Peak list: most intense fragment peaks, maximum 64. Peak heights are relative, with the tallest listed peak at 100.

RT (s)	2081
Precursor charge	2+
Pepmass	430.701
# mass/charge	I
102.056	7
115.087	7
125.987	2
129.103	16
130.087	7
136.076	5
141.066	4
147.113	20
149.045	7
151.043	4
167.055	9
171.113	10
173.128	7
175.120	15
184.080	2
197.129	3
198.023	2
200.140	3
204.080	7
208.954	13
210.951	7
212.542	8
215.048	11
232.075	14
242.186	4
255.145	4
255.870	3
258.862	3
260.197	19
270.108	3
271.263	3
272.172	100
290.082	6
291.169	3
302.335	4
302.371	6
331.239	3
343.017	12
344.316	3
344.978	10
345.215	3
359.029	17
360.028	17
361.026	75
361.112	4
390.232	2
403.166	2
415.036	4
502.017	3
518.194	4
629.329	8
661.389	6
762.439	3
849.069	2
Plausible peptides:
1) AC[Carbamidomethyl]ELDPR: 90%
Modified residues: carbamidomethylation on C2
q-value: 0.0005
Order not shown by the fragments: A1-C2, L4-D5
Fragment ions: 102.056 = Imm-E; 175.120 = y1; 204.080 = a2; 232.075 = b2; 255.145 = y2-NH3; 272.172 = y2; 361.112 = b3; 403.166 = int C[Carbamidomethyl]EL; 518.194 = int C[Carbamidomethyl]ELD; 629.329 = y5

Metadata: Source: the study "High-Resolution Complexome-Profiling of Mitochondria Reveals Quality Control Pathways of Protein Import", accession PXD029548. The sample material stems from Saccharomyces cerevisiae. The peptides come from proteins digested with trypsin. Which instrument? Orbitrap Exploris 480.